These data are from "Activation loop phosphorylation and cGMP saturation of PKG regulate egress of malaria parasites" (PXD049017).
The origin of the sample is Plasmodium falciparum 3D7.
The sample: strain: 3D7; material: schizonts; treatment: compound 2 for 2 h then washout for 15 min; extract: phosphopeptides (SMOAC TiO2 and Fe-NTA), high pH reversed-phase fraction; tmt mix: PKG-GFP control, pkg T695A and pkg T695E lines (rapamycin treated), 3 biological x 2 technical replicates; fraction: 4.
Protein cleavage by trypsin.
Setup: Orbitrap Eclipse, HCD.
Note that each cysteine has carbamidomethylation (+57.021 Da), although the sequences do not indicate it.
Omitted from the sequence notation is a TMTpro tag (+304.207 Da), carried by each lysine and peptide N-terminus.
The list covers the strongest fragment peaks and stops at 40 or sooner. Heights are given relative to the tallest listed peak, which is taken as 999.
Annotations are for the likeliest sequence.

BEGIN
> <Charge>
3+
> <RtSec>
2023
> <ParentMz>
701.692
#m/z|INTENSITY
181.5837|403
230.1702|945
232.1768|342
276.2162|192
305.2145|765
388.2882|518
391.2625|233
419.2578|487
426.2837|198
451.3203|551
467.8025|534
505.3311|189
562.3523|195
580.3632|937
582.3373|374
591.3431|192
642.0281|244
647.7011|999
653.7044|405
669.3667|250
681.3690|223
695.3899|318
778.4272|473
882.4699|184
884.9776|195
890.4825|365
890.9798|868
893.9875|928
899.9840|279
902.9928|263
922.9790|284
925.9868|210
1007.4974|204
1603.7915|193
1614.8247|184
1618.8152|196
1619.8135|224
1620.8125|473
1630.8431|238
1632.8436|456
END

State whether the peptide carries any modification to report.
Yep: phosphorylation on T3 and oxidation on M6.

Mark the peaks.
- 451.3203: y1+ +K
- 580.3632: y2+ +E
- 695.3899: y3+ +D
- 419.2578: b1+ +N
- 426.2837: b2++ +K
- 562.3523: y2-H2O+
- 778.4272: y4-CH4SO+
- 1007.4974: y6-CH4SO+
- 1620.8125: y8-CH4SO+
- 467.8025: b3-H3PO4++
- 582.3373: b5-H3PO4++
- 391.2625: a1+
- 305.2145: cleaved tag

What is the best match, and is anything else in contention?
- NKT[+79.9663]NDM[+15.9949]DEK (confident)

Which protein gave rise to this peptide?
Secreted ookinete protein, putative (PF3D7_0108700, Q8I255), residues 926 to 934.